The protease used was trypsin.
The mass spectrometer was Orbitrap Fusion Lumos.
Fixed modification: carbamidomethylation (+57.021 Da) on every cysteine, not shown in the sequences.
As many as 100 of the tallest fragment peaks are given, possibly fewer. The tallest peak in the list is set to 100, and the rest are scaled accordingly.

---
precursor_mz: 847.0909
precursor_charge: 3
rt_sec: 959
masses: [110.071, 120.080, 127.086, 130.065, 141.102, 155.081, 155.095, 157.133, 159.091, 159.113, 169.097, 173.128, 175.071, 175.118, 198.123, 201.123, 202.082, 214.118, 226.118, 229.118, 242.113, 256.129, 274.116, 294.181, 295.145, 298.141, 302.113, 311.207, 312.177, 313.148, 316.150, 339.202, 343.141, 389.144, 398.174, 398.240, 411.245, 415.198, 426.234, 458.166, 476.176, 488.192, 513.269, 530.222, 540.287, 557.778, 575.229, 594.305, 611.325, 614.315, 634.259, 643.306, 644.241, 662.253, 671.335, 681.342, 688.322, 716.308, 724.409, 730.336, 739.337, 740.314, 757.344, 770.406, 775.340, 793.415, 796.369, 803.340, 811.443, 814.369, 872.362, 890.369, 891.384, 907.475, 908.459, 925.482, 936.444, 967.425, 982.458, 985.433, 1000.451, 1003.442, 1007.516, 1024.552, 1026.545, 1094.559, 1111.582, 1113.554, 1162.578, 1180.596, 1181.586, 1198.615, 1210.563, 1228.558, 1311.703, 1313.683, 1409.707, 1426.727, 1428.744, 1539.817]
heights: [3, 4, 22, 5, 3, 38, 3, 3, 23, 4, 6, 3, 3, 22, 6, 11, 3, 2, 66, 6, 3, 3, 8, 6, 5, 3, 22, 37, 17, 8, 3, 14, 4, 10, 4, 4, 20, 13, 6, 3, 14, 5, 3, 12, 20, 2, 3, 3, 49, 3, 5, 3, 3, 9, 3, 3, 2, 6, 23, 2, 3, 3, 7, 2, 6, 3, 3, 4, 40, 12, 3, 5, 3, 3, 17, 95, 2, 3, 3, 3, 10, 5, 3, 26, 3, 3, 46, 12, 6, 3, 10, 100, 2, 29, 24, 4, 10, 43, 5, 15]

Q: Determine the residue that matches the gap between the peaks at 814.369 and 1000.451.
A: A difference of 186.082 is observed; it matches tryptophan (W), residue mass 186.079.

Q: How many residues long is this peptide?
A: 23 residues.

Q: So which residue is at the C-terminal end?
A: Residue: arginine (R).

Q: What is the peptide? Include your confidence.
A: GPAISSWDWLDISSVNSLAEVHR [firm, 99%]

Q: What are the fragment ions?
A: imm H 110.071 | a2 127.086 | internal PA-CO 141.102 | b2 155.081 | imm W 159.091 | internal PA 169.097 | internal IS-CO 173.128 | internal SS 175.071 | y1 175.118 | a3 198.123 | internal IS 201.123 | internal NS 202.082 | internal VN 214.118 | b3 226.118 | internal LD 229.118 | internal SW 274.116 | internal DIS-H2O 298.141 | internal WD 302.113 | a4 311.207 | y2 312.177 | internal DIS 316.150 | b4 339.202 | internal SWD 389.144 | a5 398.240 | y3 411.245 | internal DWL 415.198 | b5 426.234 | internal SSWD 476.176 | internal WDW 488.192 | b6 513.269 | internal DWLD 530.222 | y4 540.287 | y5-NH3 594.305 | y5 611.325 | y6 724.409 | y14 2+ 770.406 | y7 811.443 | b8 814.369 | y8-H2O 907.475 | y8-NH3 908.459 | y8 925.482 | b9 1000.451 | y9-NH3 1007.516 | y9 1024.552 | y10-NH3 1094.559 | y10 1111.582 | y11-H2O 1180.596 | y11-NH3 1181.586 | y11 1198.615 | b11 1228.558 | y12 1311.703 | y13-NH3 1409.707 | y13 1426.727 | y14 1539.817

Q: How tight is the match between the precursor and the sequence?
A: m/z (calc) = 847.0907; error = +0.2 ppm.

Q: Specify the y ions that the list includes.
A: y1, y2, y3, y4, y5, y6, y7, y8, y9, y10, y11, y12, y13 and y14.

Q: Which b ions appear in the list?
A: b2, b3, b4, b5, b6, b8, b9 and b11.